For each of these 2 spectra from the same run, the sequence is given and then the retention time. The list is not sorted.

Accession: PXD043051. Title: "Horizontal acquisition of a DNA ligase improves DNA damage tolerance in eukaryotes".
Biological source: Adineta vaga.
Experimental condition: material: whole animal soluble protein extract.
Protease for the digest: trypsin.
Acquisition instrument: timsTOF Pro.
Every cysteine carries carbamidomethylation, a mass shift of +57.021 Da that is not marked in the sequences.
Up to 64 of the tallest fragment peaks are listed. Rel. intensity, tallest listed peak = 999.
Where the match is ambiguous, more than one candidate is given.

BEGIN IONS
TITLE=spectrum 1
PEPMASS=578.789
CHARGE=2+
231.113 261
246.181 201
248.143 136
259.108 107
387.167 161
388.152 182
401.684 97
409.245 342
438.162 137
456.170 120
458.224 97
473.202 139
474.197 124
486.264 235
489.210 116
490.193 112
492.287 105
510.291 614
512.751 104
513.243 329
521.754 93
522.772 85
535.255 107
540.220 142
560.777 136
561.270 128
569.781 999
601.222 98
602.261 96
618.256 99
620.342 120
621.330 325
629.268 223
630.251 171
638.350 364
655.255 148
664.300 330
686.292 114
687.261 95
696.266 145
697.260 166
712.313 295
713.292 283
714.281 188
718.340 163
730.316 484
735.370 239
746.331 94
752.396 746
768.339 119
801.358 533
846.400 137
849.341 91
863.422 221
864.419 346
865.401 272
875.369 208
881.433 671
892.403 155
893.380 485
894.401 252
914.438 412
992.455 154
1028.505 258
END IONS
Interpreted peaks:
y2 246.181
y3 409.245
y4 510.291
y5 638.350
y6 752.396
y7 881.433
y8 1028.505
y4-H2O 492.287
y5-H2O 620.342
y5-NH3 621.330
y6-NH3 735.370
y7-H2O 863.422
y7-NH3 864.419
b2-NH3 259.108
b3-H2O 387.167
b3-NH3 388.152
b5-H2O 629.268
b5-NH3 630.251
b6-H2O 730.316
b7-H2O 893.380
b8-H2O 992.455
a2 248.143
precursor-H2O²⁺ 569.781
internal-Q[+0.9840]NQT 473.202
Top hit: QFQ[+0.9840]NQTYVK
Conf.: almost certain, 98%
Runners-up: n/a
Eluted at 20.9 min

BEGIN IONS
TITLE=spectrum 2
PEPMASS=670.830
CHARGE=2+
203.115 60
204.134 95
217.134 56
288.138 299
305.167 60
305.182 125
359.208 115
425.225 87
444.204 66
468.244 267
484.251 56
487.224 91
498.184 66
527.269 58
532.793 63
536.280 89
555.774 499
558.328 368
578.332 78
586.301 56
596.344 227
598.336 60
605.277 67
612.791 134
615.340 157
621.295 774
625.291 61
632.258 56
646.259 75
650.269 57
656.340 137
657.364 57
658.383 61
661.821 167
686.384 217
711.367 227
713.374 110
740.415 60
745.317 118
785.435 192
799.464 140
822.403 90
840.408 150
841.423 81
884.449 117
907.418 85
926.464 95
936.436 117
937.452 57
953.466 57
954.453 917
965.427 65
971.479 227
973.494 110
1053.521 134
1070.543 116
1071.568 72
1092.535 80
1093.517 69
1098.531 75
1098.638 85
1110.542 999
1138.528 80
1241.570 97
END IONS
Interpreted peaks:
y2 204.134
y3 305.182
y4 468.244
y5 596.344
y6 711.367
y7 840.408
y8 954.453
y9 1053.521
y9²⁺ 527.269
y10 1110.542
y10²⁺ 555.774
y11²⁺ 621.295
b3 288.138
b7 745.317
y5-H2O 578.332
y7-H2O 822.403
y8-H2O 936.436
y10-H2O 1092.535
y10-NH3 1093.517
precursor-H2O²⁺ 661.821
Top hit: VMGVNEDKYTGK
Conf.: almost certain, 99%
Runners-up: n/a
Eluted at 20.5 min